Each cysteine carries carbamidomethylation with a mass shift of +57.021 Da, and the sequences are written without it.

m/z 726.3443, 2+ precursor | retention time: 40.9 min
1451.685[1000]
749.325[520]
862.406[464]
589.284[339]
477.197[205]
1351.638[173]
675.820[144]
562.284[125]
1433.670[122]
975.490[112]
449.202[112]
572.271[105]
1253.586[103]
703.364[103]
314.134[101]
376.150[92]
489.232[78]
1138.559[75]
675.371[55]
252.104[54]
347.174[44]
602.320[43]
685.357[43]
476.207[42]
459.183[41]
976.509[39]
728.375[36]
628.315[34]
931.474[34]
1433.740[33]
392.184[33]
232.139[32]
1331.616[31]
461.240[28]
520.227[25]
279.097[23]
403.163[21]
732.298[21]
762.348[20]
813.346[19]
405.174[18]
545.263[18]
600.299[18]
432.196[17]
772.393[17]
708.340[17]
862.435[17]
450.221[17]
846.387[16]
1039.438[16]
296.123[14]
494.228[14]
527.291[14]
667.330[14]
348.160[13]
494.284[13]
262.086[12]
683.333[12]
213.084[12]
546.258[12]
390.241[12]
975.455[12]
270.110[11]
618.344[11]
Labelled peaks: y2 +GR at 232.139, y4 +ED at 476.207, y5 +L at 589.284, y6 +C at 749.325, y7 +I at 862.406, y8 +L at 975.490, y9 +Y at 1138.559, y10 +D at 1253.586, y11^2 +P at 675.820, b3 +TPD at 314.134, b4 +Y at 477.197, b6 +LI at 703.364, y6-17 at 732.298, b3-18 at 296.123, b4-18 at 459.183, b5-18 at 572.271, b6-18 at 685.357, a4 at 449.202, a6 at 675.371, p at 1451.685, internal-PD at 213.084, internal-DY at 279.097, internal-PDY at 376.150, internal-YLI at 390.241, internal-CLE at 403.163, internal-PDYL at 489.232, internal-PDYLI at 602.320, internal-PDYLIC at 762.348
Suggested sequence: TPDYLICLEDGR (prob. 99%)
Elemental formula: C62H98N16O22S | Calculated monoisotopic mass: 1450.6762 Da | Matched intensity: 78% | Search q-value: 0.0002 | Protein's organism: Caulobacter vibrioides | Order not shown by the fragments: E9-D10, G11-R12

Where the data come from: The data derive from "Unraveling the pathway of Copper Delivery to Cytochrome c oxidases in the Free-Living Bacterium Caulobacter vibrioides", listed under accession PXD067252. Organism: Caulobacter vibrioides NA1000. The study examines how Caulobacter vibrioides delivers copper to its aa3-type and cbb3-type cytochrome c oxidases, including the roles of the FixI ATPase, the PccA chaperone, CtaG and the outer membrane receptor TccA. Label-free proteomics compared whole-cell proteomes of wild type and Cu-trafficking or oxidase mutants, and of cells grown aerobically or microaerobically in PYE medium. Conditions of this sample: strain: NA1000; material: whole cells. The sample was digested using trypsin. Measurements were performed with timsTOF Pro as the instrument.